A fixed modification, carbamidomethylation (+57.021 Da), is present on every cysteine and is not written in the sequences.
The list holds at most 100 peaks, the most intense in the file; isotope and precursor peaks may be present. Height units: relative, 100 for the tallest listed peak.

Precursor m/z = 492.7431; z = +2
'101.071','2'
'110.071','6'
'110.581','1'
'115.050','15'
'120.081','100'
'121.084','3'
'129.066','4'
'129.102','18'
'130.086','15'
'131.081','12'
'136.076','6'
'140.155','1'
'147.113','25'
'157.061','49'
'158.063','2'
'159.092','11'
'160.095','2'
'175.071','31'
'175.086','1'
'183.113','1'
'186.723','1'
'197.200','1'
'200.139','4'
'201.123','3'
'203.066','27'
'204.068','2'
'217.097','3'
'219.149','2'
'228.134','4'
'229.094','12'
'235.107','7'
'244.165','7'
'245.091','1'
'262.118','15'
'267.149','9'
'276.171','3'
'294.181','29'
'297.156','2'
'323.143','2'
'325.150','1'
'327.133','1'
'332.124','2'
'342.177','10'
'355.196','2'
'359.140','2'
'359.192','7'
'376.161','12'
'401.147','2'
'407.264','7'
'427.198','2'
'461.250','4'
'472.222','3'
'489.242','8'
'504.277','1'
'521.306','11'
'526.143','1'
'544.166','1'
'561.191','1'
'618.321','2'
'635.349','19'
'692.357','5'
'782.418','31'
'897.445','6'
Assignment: SDFNNIFK
P(correct): 99%
Alternative assignments: none close
Modified residues: none
Formula: C45H65N11O14
Explained intensity: 69%
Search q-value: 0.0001
Source protein: Nebulin isoform X1 (neb, A0AC58GGB3)
Position in protein: 1166-1173
Protein's organism: Danio rerio
Neutral mass: 983.472 Da
Stretches of unproven order: none
What each peak is:
immonium F 120.081
immonium F 13C 121.084
y1-18 129.102
y1-17 130.086
y1 147.113
a2 175.071
internal NI-28 200.139
b2 203.066
b2 13C 204.068
internal NI 228.134
internal NN 229.094
internal FN 262.118
y2-18 276.171
y2 294.181
b3-18 332.124
internal NNI 342.177
internal FNN 376.161
y3 407.264
internal FNNI 489.242
y4-17 504.277
y4 521.306
b5-17 561.191
y5-17 618.321
y5 635.349
y6 782.418
y7 897.445

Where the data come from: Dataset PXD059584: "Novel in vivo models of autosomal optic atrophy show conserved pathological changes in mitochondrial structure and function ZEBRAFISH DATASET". Sample origin: Danio rerio. Experimental condition: material: larval heads. Proteolysis was carried out with trypsin. Spectra from Q Exactive. Processing: isotope clusters collapsed and converted to charge 1; other peaks left as measured.